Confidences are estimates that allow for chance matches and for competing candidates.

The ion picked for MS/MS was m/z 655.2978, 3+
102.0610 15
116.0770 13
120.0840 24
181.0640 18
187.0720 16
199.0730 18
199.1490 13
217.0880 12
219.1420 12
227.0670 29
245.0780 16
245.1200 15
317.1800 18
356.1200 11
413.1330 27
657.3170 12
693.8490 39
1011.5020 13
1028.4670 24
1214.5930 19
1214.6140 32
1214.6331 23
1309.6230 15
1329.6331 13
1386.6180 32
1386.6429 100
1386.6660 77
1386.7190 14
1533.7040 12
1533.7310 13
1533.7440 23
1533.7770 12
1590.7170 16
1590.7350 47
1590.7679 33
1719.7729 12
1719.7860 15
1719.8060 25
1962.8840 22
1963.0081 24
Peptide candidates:
- EDEGFGDWSQRPEQRQ (prob. 90%)
PTMs: none | Mass error: +13.2 ppm | Matched intensity: 45% | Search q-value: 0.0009 | Protein match: Lymphocyte-specific protein 1 (LSP1, P33241) | Measured neutral mass: 1962.872 Da
Matched peaks:
657.3170  y5
1214.5930  y9
1329.6331  y10
1386.6429  y11
693.8490  y11^2+
1533.7310  y12
1590.7350  y13
1719.7860  y14
245.0780  b2
1011.5020  y8-17
227.0670  b2-18
356.1200  b3-18
413.1330  b4-18
1386.6180  b12-18
217.0880  a2
187.0720  int EG

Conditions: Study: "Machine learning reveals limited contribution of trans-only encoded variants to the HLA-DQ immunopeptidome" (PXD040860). Organism(s): Homo sapiens. Conditions of this sample: run type: fraction series; strain: IHW09100; material: HLA-homozygous B lymphoblastoid cells; medium: RPMI with 15% fetal bovine serum and sodium pyruvate; extract: HLA-DQ-bound peptides (SPVL3 antibody affinity eluate); fraction: RP-HPLC fraction 19. The workflow contained no protease digestion step. Mass spectrometer used: TripleTOF 5600.